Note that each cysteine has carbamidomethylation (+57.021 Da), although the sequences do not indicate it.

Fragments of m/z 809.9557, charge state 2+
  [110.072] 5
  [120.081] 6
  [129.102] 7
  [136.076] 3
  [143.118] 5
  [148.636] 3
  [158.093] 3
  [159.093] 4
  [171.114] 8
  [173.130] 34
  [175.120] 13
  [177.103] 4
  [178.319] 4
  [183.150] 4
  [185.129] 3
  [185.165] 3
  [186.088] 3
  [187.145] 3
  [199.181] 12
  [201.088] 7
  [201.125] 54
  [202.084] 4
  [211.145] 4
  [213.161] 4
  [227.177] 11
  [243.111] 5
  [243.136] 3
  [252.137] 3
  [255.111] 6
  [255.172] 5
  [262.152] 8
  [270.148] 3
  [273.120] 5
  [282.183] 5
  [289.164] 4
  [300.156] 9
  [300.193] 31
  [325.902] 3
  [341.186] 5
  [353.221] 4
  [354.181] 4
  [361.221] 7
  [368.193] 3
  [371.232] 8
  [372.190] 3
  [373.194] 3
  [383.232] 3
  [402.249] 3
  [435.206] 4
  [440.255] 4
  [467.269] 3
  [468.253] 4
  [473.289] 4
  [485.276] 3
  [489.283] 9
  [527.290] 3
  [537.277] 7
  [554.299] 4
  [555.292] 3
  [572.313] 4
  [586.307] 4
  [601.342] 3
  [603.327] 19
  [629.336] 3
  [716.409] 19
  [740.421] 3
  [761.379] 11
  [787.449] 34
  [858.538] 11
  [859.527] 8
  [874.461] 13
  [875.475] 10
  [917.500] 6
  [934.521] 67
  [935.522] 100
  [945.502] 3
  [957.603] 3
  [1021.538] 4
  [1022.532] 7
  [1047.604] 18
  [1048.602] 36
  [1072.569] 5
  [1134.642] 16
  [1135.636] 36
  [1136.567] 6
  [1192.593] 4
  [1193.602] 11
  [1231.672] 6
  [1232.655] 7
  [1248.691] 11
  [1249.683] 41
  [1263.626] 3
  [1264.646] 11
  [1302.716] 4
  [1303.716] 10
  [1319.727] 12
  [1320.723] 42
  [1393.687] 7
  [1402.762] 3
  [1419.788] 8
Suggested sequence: SLVANSIFALNQVSR (secure, 99%)
Mods: none | Chemical formula: C71H119N21O22 | Calculated mass: 1617.8839 Da | Matched intensity: 41% | Bond coverage: 13 of 14 | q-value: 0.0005 | Precursor neutral mass: 1617.897 Da | Order not shown by the fragments: S1-L2
Annotated peaks: y1 at 175.120, y2 at 262.152, y3 at 361.221, y4 at 489.283, y5 at 603.327, y6 at 716.409, y7 at 787.449, y8 at 934.521, y9 at 1047.604, y10 at 1134.642, y11 at 1248.691, y12 at 1319.727, b2 at 201.125, b3 at 300.193, b4 at 371.232, b5 at 485.276, b6 at 572.313, y1-NH3 at 158.093, y5-NH3 at 586.307, y8-NH3 at 917.500, b3-H2O at 282.183, b4-H2O at 353.221, b5-H2O at 467.269, b5-NH3 at 468.253, b6-H2O at 554.299, a2 at 173.130, int ANS-H2O at 255.111, int ANS at 273.120, int VANS at 372.190, immonium F at 120.081
Further peaks fit a co-eluting peptide: LLEAGNFICQALNR (2+, m/z 809.93): b2 at 227.177, y2 at 289.164, y3 at 402.249, y4 at 473.289, y6 at 761.379, y7 at 874.461, y8 at 1021.538, y10 at 1192.593

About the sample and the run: Protease for the digest: trypsin. MS2 spectra: HCD, acquired on Orbitrap Fusion Lumos.